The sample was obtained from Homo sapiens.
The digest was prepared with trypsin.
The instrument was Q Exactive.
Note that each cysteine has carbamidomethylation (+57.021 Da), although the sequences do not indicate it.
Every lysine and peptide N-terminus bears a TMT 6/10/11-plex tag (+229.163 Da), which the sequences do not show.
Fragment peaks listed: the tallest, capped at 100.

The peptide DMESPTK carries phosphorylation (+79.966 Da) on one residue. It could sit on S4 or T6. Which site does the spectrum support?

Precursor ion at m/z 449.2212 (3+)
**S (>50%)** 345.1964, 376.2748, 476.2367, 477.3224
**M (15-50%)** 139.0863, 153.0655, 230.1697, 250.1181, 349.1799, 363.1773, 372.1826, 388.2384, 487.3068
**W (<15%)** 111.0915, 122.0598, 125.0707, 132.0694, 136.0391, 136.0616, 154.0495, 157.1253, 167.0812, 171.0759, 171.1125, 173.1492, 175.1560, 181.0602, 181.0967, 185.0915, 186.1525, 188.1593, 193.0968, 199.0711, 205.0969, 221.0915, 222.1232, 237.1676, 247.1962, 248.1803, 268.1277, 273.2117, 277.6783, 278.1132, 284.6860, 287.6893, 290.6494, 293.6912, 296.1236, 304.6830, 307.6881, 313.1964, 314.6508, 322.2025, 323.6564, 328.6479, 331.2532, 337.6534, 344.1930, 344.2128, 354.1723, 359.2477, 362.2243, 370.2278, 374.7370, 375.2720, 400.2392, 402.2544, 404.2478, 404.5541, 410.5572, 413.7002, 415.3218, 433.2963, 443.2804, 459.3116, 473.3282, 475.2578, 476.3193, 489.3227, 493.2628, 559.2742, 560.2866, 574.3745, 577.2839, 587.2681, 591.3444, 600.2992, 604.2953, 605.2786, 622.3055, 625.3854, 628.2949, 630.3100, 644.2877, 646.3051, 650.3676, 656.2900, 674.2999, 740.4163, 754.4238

A fit to y3 2+ at 287.6893, y2 at 477.3224 and y3 at 574.3745 is obtained with S4 and not with T6. Modification site S4, peptide DMES[Phospho]PTK.

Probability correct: 99%
Annotation: y1 +K = 376.2748 | y2 +T = 477.3224 | y3 +P = 574.3745 | y3 2+ = 287.6893 | b1 +D = 345.1964 | b2 +M = 476.2367 | b3 +E = 605.2786 | y1-NH3 = 359.2477 | y2-H2O = 459.3116 | y4-H3PO4 2+ = 322.2025 | b3-H2O = 587.2681 | b4-H3PO4 = 674.2999 | a3 = 577.2839 | intact tag = 230.1697